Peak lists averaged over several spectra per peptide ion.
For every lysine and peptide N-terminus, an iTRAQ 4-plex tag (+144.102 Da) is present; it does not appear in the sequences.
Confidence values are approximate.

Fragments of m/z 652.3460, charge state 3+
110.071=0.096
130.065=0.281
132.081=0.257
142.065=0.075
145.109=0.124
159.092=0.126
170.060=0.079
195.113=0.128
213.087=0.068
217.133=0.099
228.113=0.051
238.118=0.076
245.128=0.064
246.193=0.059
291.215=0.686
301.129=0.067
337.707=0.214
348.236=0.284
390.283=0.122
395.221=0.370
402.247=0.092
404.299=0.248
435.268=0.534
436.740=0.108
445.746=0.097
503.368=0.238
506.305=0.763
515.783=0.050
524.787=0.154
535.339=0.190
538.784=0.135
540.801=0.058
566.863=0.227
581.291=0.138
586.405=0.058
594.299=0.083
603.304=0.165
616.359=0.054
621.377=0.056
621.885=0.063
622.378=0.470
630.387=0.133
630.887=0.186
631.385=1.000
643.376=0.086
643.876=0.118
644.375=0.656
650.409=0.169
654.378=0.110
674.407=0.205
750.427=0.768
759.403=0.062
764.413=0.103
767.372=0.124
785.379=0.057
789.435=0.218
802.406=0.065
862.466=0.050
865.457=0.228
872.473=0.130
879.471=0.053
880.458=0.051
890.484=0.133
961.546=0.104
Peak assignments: 145.109 = cleaved tag | 159.092 = imm. W | 217.133 = int(PF-CO) | 245.128 = int(PF) | 291.215 = y1+ | 337.707 = b4++ | 348.236 = y2+ | 395.221 = b5++ | 435.268 = y3+ | 436.740 = b6-H2O++ | 445.746 = b6++ | 506.305 = y4+ | 538.784 = b7++ | 594.299 = b8-H2O++ | 603.304 = b8++ | 674.407 = b4+ | 750.427 = y6+ | 789.435 = b5+ | 872.473 = b6-H2O+ | 879.471 = y7+ | 890.484 = b6+
Putative IDs:
1. KAADDTWEPFASGK | confident, 99%
Modified residues: only the fixed ones
Molecular formula: C80[13C]9H135N20[15N]3O26
Share of listed intensity explained: 44%
Bonds covered: 9 of 13
Order not fixed by the main ion series: K1-D4, P9-F10

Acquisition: The biological material was derived from Plasmodium falciparum. Method used for fragmentation: HCD.